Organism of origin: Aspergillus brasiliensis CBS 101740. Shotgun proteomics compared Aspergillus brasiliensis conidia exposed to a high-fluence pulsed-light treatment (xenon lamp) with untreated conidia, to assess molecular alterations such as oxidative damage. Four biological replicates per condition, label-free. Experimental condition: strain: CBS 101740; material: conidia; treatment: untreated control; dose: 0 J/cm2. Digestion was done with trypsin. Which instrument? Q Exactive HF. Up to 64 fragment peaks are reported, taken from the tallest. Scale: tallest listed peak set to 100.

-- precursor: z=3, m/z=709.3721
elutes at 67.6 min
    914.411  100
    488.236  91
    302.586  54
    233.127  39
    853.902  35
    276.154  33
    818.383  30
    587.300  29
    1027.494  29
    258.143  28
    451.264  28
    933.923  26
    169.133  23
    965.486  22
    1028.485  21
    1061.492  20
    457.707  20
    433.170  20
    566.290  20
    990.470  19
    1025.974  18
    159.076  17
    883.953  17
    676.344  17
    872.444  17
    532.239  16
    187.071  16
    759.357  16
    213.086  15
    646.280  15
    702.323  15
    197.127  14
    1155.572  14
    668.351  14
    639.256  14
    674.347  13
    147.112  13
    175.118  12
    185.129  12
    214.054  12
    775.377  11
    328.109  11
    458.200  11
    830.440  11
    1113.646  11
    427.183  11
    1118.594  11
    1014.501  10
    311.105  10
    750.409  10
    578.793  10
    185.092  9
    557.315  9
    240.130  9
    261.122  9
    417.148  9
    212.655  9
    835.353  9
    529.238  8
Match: VPYGDVNLLKLPDDVPDEK
Confidence in the match: very strong, 99%
Other candidates: -
Mods: none | Formula: C96H152N22O32 | Share of listed intensity explained: 46% | Backbone bonds with an ion: 12 of 18 | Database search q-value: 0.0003 | Residues the ladder does not order: G4-D5, V6-L9, P12-D13, P16-D17
Peak labels:
147.11  y1
169.13  a2
197.13  b2
258.14  y2-18
276.15  y2
427.18  int. PDDV
433.17  int. PYGD
457.71  y8^2
488.24  y4
532.24  b5
587.30  y5
639.26  int. PDDVPD
646.28  int. PYGDVN
676.34  y18^3
702.32  y6
883.95  y16^2
914.41  y8
965.49  y17^2
1027.49  y9
1155.57  y10